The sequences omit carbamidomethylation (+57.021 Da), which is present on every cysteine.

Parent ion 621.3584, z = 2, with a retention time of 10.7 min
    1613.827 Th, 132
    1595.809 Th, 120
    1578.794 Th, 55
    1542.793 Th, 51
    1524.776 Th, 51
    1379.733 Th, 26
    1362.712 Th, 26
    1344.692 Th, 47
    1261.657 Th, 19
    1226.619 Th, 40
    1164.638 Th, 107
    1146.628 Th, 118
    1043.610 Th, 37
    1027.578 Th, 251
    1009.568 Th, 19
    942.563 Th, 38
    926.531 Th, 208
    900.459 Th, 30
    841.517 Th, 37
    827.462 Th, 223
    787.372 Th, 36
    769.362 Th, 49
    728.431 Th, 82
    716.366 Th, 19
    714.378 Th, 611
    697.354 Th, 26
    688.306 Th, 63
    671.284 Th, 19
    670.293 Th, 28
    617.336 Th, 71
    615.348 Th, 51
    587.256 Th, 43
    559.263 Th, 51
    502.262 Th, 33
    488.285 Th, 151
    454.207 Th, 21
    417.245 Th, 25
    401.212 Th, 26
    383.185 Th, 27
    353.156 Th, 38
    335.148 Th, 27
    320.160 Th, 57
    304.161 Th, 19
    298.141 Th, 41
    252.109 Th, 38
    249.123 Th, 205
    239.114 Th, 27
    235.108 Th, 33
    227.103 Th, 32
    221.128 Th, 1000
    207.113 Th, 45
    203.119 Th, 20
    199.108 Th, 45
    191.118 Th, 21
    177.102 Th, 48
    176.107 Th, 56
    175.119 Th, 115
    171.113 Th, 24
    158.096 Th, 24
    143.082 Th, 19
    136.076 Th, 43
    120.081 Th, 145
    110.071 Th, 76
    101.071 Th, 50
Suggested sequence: TPTTILLTPER - 90%
Chemical formula: C55H96N14O18
Calculated monoisotopic mass: 1240.7027 Da
Mass error: -0.4 ppm
Share of listed intensity explained: 9%
Bond coverage: 8 of 10
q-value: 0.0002
Neutral mass: 1240.702 Da
Order not shown by the fragments: T1-P2, T4-I5
Identified fragments: y1 (175.119), y2 (304.161), y3 (401.212), y4 (502.262), y5 (615.348), y6 (728.431), y8 (942.563), y9 (1043.610), b2 (199.108), a2 (171.113)

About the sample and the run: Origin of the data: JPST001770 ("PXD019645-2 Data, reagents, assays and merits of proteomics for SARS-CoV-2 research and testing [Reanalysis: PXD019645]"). The sample was digested using trypsin. Instrument: Orbitrap Fusion Lumos.